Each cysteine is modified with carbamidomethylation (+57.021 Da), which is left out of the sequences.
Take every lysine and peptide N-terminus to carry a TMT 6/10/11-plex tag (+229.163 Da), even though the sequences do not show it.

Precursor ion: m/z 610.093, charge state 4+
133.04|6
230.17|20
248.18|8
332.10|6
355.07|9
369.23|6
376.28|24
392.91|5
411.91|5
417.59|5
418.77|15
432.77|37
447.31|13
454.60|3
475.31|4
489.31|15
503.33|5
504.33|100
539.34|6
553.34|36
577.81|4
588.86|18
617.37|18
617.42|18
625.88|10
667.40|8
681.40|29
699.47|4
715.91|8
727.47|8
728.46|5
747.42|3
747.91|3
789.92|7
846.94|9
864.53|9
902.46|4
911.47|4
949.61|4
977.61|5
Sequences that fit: {"REIVHIQAGQCGNQIGAK": 0.50, "REIVHLQAGQCGNQIGAK": 0.50}
These differ only by I and L, which have the same mass.
What each peak is (top candidate):
- y(3), 504.33
- b(5)++, 432.77
- b(7)++, 553.34
- b(10)++, 681.40
- y(1), 376.28
- cleaved tag, 230.17
- b(9)++, 617.37
- b(8)++, 588.86
- y(4), 617.42
- b(6)++, 489.31
- y(2), 447.31
- b(13)++, 846.94
- b(5), 864.53
- b(4), 727.47
- b(12)++, 789.92
- b(7)+++, 369.23
- immonium C(cam), 133.04
- internal CGN, 332.10
- b(9)+++, 411.91
- b(8)+++, 392.91
- b(6), 977.61
- a(6), 949.61
- b(14)-NH3++, 902.46
- a(4), 699.47
- b(10)+++, 454.60

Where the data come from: The origin of the sample is Homo sapiens. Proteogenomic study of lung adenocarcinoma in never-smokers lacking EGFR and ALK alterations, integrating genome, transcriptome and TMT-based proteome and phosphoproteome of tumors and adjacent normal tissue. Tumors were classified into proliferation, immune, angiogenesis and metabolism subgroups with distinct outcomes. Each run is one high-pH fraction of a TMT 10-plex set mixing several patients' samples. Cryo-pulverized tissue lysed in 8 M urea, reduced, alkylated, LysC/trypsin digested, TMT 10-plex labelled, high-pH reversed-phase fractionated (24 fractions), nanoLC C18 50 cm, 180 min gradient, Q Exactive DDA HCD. Sample details: material: lung tissue; clinical group: never-smoker lung adenocarcinoma without EGFR or ALK alteration; extract: tryptic peptides, high-pH reversed-phase fraction, global proteome; fraction: 23. The digestion used trypsin. Peptides were fragmented with HCD and the spectra were recorded on Q Exactive.